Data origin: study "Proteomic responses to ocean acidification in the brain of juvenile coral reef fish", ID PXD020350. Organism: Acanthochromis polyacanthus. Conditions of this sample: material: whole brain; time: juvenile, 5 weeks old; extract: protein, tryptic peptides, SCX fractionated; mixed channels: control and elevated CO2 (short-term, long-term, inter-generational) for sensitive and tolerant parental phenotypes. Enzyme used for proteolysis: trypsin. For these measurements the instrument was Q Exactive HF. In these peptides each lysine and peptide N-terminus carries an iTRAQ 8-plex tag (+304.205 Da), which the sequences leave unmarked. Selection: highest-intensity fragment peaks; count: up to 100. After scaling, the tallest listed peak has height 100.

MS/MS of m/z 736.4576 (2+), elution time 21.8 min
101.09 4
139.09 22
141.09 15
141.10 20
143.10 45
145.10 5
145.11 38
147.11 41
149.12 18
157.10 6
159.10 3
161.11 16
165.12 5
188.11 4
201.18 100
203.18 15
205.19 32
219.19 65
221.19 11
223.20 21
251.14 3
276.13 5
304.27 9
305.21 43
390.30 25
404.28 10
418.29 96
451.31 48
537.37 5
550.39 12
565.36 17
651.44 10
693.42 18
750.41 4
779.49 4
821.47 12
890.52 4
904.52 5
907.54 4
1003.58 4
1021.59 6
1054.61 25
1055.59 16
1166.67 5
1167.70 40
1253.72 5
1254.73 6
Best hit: IFQQTVK (99%)
Modified residues: only the fixed ones
Elemental formula: C54[13C]14H114N16[15N]2O17
Precursor error: -0.9 ppm
Matched intensity: 36%
Protein match: hexokinase (A0A3Q1FQF1)
Fragment assignments:
  305.21 intact tag
  390.30 a1
  418.29 b1
  451.31 y1
  537.37 a2
  550.39 y2
  565.36 b2
  651.44 y3
  693.42 b3
  779.49 y4
  821.47 b4
  890.52 y5-NH3
  904.52 b5-H2O
  907.54 y5
  1003.58 b6-H2O
  1021.59 b6
  1054.61 y6